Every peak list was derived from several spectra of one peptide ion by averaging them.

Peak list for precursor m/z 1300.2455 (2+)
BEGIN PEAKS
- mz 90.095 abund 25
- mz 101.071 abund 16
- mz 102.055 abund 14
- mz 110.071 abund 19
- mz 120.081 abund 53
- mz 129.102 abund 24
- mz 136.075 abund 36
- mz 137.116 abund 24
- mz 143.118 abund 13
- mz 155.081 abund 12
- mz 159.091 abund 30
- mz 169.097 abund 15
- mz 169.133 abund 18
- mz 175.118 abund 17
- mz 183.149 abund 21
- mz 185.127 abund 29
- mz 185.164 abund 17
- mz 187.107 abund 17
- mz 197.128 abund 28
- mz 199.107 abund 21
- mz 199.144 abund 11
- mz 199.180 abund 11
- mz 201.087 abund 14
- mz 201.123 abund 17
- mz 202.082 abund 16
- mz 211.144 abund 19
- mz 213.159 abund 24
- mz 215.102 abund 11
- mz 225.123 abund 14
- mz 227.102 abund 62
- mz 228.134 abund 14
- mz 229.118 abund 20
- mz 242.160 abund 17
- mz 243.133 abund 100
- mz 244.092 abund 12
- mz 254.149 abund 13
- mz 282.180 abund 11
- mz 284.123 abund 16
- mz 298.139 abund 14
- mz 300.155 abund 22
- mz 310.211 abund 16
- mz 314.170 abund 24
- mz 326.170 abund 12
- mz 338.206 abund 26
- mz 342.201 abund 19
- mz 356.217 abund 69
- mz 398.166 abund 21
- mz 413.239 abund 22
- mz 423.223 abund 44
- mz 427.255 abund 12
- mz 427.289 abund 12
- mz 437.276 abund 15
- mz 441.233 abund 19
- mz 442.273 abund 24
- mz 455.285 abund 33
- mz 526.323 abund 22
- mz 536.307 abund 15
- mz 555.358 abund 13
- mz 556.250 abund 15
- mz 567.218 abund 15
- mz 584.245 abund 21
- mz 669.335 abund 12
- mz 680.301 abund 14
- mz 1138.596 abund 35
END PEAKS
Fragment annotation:
242.16  y2+ +SK[+8.0142]
442.27  y4+ +TV
555.36  y5+ +I
1138.60  y10+
243.13  b2+ +EL
356.22  b3+ +L
455.29  b4+ +V
137.12  y1-H2O+
225.12  b2-H2O+
338.21  b3-H2O+
437.28  b4-H2O+
102.06  a1+
427.29  a4+
284.12  int(PEG)
298.14  int(APE)
398.17  int(PEGN)
441.23  int(PELT)
584.25  int(PEGNW)
159.09  W immonium
Hits:
1) ELLVVAPELTIIGLPEGNWITVSK[+8.0142] (confidence 90%)
Modifications: a heavy SILAC label on K24
Formula: C115[13C]6H199N25[15N]2O35
Theoretical neutral mass: 2598.4764 Da
Matched intensity: 36%
Source protein: Peptidase E (pepE, P0A7C6)
Stretches of unproven order: E1-L2, V5-L14, P15-W19, T21-V22, S23-K24

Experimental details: Species sampled: Escherichia coli. Fragmentation used: HCD.